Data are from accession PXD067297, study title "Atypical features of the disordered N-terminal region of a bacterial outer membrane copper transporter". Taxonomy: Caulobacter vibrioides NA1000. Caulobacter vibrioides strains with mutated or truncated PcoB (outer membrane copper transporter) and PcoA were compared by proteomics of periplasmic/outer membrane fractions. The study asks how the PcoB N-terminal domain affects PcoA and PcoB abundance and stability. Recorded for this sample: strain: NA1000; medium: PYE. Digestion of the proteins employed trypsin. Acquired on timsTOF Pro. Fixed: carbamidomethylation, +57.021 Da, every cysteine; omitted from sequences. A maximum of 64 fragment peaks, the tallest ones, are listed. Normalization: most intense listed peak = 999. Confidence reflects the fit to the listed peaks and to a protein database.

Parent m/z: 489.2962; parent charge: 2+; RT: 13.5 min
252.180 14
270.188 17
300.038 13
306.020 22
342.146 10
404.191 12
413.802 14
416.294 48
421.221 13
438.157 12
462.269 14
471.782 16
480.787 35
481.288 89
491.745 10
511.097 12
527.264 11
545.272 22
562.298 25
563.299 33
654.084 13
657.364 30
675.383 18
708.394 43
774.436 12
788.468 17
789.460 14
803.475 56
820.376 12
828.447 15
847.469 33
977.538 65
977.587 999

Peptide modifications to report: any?
No, there is none to report.

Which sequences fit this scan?
LRYEIKR
Chance of being right: 0.95

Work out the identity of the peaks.
977.587: precursor, 803.475: b6, 416.294: y3, 708.394: y5, 480.787: precursor-NH3(2+), 847.469: y6-NH3, 657.364: b5-H2O, 562.298: b4, 545.272: b4-NH3, 675.383: b5, 270.188: b2, 252.180: b2-H2O

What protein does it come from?
Copper resistance protein B (CCNA_01016, A0A0H3C699), residues 259 to 265.

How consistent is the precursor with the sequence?
Taking 489.2982 as the calculated m/z, the error equals -4.0 ppm.

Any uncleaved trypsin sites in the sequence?
The number of missed sites is 2: after R2 and K6.

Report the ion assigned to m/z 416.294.
At m/z 416.294: y3, corresponding to the last 3 residues (IKR), charge 1+.